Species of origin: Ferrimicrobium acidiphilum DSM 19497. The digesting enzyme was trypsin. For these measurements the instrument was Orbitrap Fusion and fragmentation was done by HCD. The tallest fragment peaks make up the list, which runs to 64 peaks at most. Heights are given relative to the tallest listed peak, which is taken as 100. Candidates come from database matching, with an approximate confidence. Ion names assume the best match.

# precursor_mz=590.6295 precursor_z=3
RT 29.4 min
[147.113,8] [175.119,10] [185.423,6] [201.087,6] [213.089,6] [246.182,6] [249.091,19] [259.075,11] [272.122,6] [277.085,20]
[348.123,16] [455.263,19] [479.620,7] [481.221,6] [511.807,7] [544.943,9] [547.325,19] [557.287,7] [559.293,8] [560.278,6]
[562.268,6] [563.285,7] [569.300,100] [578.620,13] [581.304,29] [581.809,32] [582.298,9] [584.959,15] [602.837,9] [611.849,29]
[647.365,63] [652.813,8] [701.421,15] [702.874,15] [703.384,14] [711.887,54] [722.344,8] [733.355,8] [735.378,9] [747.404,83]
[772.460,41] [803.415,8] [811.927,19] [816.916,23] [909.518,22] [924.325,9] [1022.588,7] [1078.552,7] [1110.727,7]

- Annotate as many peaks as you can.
  y(1) +K: 147.113
y(2) +V: 246.182
y(7): 701.421
y(8) +A: 772.460
y(9) +H: 909.518
y(9)²⁺: 455.263
y(10)²⁺ +L: 511.807
y(11)²⁺ +A: 547.325
y(12)²⁺ +E: 611.849
y(13)²⁺ +A: 647.365
y(14)²⁺ +E: 711.887
y(15)²⁺ +A: 747.404
y(16)²⁺ +Q(+0.98): 811.927
b(2) +M(+15.99)Q(+0.98): 277.085
b(3) +A: 348.123
y(12)-H2O²⁺: 602.837
y(14)-H2O²⁺: 702.874
y(16)-NH3²⁺: 803.415
b(2)-CH4SO: 213.089
b(2)-H2O: 259.075
a(2): 249.091
precursor-CH4SO³⁺: 569.300
precursor-NH3³⁺: 584.959
Q(+0.98)A internal: 201.087

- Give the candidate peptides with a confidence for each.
  M(+15.99)Q(+0.98)AEAEALHAEGIVGVK
Confidence: 99%
Alternative assignments: n/a

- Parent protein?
  Heavy metal-binding domain-containing protein (FEAC_28580, A0A0D8FQK1), residues 216 to 232.

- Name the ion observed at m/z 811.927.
  Ion y(16)²⁺ is the peak at m/z 811.927: the last 16 residues (QAEAEALHAEGIVGVK), charge 2+.

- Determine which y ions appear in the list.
  y1, y2, y7, y8, y9, y10, y11, y12, y13, y14, y15 and y16.

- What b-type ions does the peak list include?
  b2 and b3.